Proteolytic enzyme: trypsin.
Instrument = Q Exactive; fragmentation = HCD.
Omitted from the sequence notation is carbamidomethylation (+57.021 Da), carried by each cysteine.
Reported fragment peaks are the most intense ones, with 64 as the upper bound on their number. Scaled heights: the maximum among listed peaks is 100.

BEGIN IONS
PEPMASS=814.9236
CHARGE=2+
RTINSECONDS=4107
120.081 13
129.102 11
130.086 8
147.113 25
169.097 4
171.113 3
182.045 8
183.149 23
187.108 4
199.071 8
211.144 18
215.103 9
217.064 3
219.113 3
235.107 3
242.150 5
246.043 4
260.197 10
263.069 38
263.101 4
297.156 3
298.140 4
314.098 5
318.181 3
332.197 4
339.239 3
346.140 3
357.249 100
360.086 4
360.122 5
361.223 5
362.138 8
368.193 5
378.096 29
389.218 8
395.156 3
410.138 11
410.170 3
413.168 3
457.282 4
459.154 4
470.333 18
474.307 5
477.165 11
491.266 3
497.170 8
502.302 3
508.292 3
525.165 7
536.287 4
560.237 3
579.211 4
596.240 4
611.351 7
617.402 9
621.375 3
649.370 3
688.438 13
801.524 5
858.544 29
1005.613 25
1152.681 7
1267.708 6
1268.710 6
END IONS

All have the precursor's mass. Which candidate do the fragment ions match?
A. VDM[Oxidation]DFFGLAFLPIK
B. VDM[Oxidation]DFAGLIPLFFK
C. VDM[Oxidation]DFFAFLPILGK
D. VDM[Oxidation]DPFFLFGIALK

A - VDM[Oxidation]DFFGLAFLPIK.

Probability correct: 99%
Peak labels: 147.113 y1+, 260.197 y2+, 357.249 y3+, 470.333 y4+, 617.402 y5+, 688.438 y6+, 801.524 y7+, 858.544 y8+, 1005.613 y9+, 1152.681 y10+, 1267.708 y11+, 215.103 b2+, 362.138 b3+, 477.165 b4+, 129.102 y1-H2O+, 130.086 y1-NH3+, 339.239 y3-H2O+, 298.140 b3-CH4SO+, 413.168 b4-CH4SO+, 459.154 b4-H2O+, 560.237 b5-CH4SO+, 187.108 a2+, 171.113 GL internal, 183.149 LP-CO internal, 211.144 LP internal, 219.113 AF internal, 235.107 DF-CO internal, 242.150 GLA internal, 263.069 DM[Oxidation] internal, 263.101 DF internal, 318.181 FGL internal, 332.197 LAF internal, 378.096 DM[Oxidation]D internal, 389.218 FGLA internal, 410.138 M[Oxidation]DF internal, 410.170 DFF internal, 525.165 DM[Oxidation]DF internal, 120.081 imm(F), 1268.710 y11+ 13C